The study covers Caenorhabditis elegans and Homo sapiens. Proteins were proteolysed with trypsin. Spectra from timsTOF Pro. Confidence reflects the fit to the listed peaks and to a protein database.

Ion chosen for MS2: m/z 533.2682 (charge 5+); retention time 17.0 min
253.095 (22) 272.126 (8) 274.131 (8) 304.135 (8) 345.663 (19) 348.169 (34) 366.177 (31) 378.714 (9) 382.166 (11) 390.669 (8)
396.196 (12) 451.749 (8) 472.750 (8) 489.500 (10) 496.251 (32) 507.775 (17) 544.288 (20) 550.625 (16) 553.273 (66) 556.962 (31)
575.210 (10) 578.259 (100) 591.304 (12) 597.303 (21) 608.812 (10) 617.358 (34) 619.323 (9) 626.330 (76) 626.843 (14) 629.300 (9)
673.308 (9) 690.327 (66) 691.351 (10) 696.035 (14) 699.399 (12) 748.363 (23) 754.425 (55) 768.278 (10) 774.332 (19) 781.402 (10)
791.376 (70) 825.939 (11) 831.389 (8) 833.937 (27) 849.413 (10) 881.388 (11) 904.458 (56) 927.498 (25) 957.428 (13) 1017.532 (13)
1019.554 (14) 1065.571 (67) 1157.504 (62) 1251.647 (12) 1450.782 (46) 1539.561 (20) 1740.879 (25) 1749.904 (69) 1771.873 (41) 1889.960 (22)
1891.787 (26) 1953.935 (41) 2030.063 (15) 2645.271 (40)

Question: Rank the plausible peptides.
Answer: HDIPDLGTM[+15.9949]SEAKPHLITHGFSSR - very high

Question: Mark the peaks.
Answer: b2 253.095, y6++ 345.663, b3-H2O 348.169, b3 366.177, y7++ 396.196, y4 496.251, y5 553.273, b5 578.259, y11++ 626.330, y6-NH3 673.308, y6 690.327, b6 691.351, b7 748.363, y14-H2O++ 781.402, y7 791.376, b8-H2O 831.389, y15++ 833.937, b8 849.413, y8 904.458, y9 1017.532, y11 1251.647, y13 1450.782, y16-CH4SO 1749.904, y18-H2O 1953.935

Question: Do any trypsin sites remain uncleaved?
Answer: No missed cleavages.

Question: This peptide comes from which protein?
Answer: U3 small nucleolar ribonucleoprotein protein IMP4 (IMP4, Q96G21, Homo sapiens), residues 171 to 194.

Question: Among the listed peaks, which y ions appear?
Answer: y4, y5, y6, y7, y8, y9, y11, y13 and y15.

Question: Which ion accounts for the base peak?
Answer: Peak at m/z 578.259, assigned b5: the first 5 residues (HDIPD), charge 1+.